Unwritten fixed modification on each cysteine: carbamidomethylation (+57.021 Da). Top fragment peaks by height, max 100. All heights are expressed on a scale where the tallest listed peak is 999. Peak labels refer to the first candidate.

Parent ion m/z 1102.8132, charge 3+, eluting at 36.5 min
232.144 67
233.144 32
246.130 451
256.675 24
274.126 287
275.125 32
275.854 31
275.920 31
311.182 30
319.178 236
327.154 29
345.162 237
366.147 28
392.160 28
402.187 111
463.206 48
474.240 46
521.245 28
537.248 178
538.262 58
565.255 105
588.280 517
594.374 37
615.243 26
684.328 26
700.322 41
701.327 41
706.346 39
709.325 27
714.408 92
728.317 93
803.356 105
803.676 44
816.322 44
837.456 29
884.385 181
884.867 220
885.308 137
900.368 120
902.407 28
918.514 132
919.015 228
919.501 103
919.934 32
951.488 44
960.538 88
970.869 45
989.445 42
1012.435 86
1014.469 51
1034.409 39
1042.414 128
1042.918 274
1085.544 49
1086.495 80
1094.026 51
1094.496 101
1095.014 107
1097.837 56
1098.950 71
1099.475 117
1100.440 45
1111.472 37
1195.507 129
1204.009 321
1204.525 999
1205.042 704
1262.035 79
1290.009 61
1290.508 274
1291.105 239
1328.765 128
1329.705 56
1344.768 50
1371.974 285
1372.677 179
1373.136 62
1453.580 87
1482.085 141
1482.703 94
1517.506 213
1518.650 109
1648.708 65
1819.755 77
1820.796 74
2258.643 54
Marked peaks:
| m/z | ion |
|---|---|
| 232.144 | y2 +GR |
| 319.178 | y3 +S |
| 588.280 | y6 +GPD |
| 884.385 | y15^2 |
| 1042.414 | y19^2 |
| 1098.950 | y20^2 +I |
| 274.126 | b2 +CL |
| 345.162 | b3 +A |
| 402.187 | b4 +G |
| 565.255 | b5 +Y |
| 728.317 | b6 +Y |
| 900.368 | b8 +GD |
| 1195.507 | y22-NH3^2 |
| 327.154 | b3-H2O |
| 246.130 | a2 |
| 700.322 | a6 |
| 1042.918 | y19^2 isotope |
Interpretation: CLAGYYGDPIIGSGDHCRPCPCPDGPDSGR, fairly confident, 90%
Theoretical neutral mass: 3305.3747 Da
Mass error: +13.0 ppm
Explained intensity: 29%
Bonds covered: 12 of 29
Protein: Laminin subunit beta-1 (LAMB1, P07942)
Protein's organism: Homo sapiens
Measured neutral mass: 3305.418 Da
Order taken from the database: C1-L2, G7-D8, P9-I10, G12-D15, H16-D24, G25-D27, G29-R30

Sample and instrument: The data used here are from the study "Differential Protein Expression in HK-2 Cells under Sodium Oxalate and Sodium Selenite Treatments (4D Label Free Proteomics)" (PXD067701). Source species: Homo sapiens. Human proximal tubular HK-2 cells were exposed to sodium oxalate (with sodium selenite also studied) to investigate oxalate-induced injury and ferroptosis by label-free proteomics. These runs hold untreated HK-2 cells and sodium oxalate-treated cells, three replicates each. Conditions of this sample: strain: HK-2; material: cells; treatment: sodium oxalate. Enzyme: trypsin. Precursors were fragmented using HCD; instrument: Q Exactive.